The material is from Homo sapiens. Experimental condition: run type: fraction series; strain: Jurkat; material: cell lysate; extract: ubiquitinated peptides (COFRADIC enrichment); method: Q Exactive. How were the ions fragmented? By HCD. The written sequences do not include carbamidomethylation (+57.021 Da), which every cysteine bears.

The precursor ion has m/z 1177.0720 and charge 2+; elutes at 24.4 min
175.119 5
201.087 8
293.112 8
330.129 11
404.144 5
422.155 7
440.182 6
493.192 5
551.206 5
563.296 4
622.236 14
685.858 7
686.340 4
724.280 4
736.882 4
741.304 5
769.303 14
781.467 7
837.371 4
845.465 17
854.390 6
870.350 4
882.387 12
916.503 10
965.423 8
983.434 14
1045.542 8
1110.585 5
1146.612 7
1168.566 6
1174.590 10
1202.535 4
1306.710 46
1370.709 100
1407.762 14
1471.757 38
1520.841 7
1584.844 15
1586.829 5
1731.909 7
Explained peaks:
563.296	y(5)+
845.465	y(8)+ +PKG
916.503	y(9)+ +A
1045.542	y(10)+ +E
1174.590	y(11)+ +E
1370.709	y(13)+ +PV
685.858	y(13)++
1471.757	y(14)+ +T
1584.844	y(15)+ +L
1731.909	y(16)+ +F
201.087	b(2)+ +AE
330.129	b(3)+ +E
493.192	b(4)+ +Y
622.236	b(5)+ +E
769.303	b(6)+ +F
882.387	b(7)+ +L
983.434	b(8)+ +T
781.467	y(8)-CH4SO+
1110.585	y(11)-CH4SO+
1306.710	y(13)-CH4SO+
1407.762	y(14)-CH4SO+
1520.841	y(15)-CH4SO+
965.423	b(8)-H2O+
741.304	a(6)+
854.390	a(7)+
1168.566	prec-NH3++
293.112	internal-EY
404.144	internal-EEY-H2O
422.155	internal-EEY
440.182	internal-YEF
Top candidate: AEEYEFLTPVEEAPKGM(+15.99)LARG
Conf.: 0.99
Formula: C104H161N25O35S | Precursor error: -0.6 ppm | Intensity explained: 90% | Bonds covered: 12 of 20 | Protein: Rho GDP-dissociation inhibitor 1 (ARHGDIA, P52565) | Location: 153-173 | Organism: Homo sapiens | Precursor neutral mass: 2352.129 Da | Order not fixed by the main ion series: A1-E2, P9-V10, P14-G16, M17-G21